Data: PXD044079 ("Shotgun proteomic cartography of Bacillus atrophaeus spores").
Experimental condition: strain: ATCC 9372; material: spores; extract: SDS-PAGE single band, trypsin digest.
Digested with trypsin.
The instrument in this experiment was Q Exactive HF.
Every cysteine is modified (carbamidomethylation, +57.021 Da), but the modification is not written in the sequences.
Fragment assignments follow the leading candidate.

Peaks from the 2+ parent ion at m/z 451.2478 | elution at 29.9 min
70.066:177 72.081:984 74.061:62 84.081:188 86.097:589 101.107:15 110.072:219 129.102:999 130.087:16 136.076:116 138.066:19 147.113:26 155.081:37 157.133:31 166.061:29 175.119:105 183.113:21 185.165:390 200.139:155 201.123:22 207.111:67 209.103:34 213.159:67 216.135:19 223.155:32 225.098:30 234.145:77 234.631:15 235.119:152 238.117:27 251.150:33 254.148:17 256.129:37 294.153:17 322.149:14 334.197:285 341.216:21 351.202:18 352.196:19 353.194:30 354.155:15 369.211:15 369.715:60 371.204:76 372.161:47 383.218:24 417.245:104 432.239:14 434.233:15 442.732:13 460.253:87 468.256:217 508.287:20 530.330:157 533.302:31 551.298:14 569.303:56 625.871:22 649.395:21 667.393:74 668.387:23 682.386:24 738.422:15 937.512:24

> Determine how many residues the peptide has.
7 residues long.

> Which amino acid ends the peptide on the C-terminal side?
Arginine [R].

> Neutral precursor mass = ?
Taking the proton mass 1.00728 off the m/z and then multiplying by 2 gives 900.481 Da.

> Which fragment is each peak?
| m/z | ion |
|---|---|
| 175.12 | y1+ |
| 417.25 | y3+ |
| 530.33 | y4+ |
| 667.39 | y5+ |
| 334.20 | y5++ |
| 738.42 | y6+ |
| 369.72 | y6++ |
| 372.16 | b3+ |
| 354.16 | b3-H2O+ |
| 207.11 | a2+ |
| 442.73 | precursor-NH3++ |
| 86.10 | immonium L/I |
| 110.07 | immonium H |
| 136.08 | immonium Y |

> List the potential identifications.
YAHLIER (99%)

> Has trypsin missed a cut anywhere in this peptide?
None.

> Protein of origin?
Arginase (BATR1942_18215, A0ABM5M2T5), residues 30 to 36.